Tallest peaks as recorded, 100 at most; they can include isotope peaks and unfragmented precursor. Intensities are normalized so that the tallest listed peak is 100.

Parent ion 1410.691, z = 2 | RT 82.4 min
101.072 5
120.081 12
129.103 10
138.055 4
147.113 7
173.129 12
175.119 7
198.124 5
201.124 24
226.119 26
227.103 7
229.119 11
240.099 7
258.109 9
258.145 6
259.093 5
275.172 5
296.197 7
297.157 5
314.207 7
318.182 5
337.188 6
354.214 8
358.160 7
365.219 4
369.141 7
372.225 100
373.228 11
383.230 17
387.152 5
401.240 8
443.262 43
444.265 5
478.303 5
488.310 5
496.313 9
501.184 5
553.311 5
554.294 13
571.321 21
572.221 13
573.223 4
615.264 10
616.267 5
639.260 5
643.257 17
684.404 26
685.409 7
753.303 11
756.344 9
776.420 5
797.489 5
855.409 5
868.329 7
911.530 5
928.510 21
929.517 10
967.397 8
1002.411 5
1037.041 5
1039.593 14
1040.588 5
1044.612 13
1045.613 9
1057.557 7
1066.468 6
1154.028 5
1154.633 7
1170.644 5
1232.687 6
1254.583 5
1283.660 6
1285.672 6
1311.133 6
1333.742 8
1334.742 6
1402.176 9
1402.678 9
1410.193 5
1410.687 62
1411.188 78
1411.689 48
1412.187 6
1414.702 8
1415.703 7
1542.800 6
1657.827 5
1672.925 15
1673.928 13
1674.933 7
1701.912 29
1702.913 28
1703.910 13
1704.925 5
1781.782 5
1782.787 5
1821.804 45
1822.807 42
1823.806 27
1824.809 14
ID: TVLSLFDEEEDKMEDQNIIQAPQK
Chance of being right: 99%
Other possibilities: none
Elemental formula: C121H194N30O45S
Intensity explained: 55%
Backbone bonds with an ion: 18 of 23
Precursor neutral mass: 2819.367 Da
Residues the ladder does not order: T1-V2, F6-D7, E14-D15
Interpreted peaks: 147.11: y1+, 275.17: y2+, 372.23: y3+, 443.26: y4+, 571.32: y5+, 684.40: y6+, 797.49: y7+, 911.53: y8+, 1039.59: y9+, 1283.66: y11+, 1414.70: y12+, 1542.80: y13+, 1657.83: y14+, 1154.03: y19++, 201.12: b2+, 314.21: b3+, 401.24: b4+, 776.42: b7+, 1781.78: b15+, 129.10: y1-H2O+, 258.15: y2-NH3+, 354.21: y3-H2O+, 554.29: y5-NH3+, 296.20: b3-H2O+, 383.23: b4-H2O+, 496.31: b5-H2O+, 173.13: a2+, 1402.18: prec-NH3++, 1410.69: prec++, 198.12: int PQ-CO, 226.12: int PQ, 259.09: int EE, 297.16: int QAP, 101.07: imm. Q, 120.08: imm. F, 373.23: y3+ 13C, 444.27: y4+ 13C, 685.41: y6+ 13C, 1040.59: y9+ 13C, 1402.68: prec-NH3++ 13C, 1411.19: prec++ 13C, 1411.69: prec++ 13C2, 1412.19: prec++ 13C3, 1415.70: y12+ 13C, 1782.79: b15+ 13C

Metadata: The sample comes from Homo sapiens. Sample conditions: material: kidney tissue; method: LC-MS/MS, Q Exactive HF. Digestion of the proteins employed trypsin. Fragmentation method: HCD.